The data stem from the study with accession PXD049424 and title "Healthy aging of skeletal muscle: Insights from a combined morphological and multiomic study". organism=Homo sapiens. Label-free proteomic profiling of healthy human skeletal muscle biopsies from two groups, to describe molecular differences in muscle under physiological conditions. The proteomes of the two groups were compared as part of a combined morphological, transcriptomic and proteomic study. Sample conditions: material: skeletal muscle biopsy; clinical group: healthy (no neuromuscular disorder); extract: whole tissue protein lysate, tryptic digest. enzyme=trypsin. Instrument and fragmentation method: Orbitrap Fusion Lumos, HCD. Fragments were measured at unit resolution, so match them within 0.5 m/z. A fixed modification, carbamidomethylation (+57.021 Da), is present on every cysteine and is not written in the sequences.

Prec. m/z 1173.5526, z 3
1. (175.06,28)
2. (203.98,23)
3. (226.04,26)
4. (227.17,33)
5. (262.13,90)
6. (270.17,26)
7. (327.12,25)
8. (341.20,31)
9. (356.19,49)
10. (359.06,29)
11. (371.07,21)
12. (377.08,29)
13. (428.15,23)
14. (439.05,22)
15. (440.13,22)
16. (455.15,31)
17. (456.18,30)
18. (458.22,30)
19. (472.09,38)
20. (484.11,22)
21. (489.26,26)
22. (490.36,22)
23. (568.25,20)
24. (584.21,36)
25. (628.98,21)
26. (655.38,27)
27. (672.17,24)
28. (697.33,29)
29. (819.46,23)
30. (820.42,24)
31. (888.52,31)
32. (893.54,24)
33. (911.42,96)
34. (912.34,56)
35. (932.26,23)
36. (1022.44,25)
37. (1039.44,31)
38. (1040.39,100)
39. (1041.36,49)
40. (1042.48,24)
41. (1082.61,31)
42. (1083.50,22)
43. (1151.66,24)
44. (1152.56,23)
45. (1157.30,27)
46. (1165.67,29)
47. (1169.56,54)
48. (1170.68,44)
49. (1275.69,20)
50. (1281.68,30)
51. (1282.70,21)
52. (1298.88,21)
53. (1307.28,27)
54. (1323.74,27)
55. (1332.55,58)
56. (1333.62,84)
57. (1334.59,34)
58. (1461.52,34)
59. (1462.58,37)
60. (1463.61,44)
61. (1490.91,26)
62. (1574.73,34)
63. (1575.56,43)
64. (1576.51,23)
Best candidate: ISSLAVTFSPQTEEPEEVLEYEEGSYNLDSR
Estimated confidence: very strong, 98%
Modifications: none
Share of listed intensity explained: 46%
Cleavages seen: 14 of 30
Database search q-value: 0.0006
Protein match: Protein prune homolog 2 (PRUNE2, Q8WUY3)
Location: 1383-1413
Organism: Homo sapiens
Residues whose order the peaks leave open: I1-A5, V6-F8, P10-E14, P15-V18, S25-L28
Peaks accounted for: y1 at 175.06; y2 at 262.13; b3-H2O at 270.17; y3-H2O at 359.06; y3 at 377.08; b5 at 472.09; b8 at 819.46; b9-H2O at 888.52; y8 at 911.42; y8 M+1 at 912.34; y9-H2O at 1022.44; y9 at 1040.39; y9 M+1 at 1041.36; y10 at 1169.56; y10 M+1 at 1170.68; y22++ at 1307.28; y11 at 1332.55; b24++ at 1333.62; y12 at 1461.52; b14 at 1490.91; y13 at 1574.73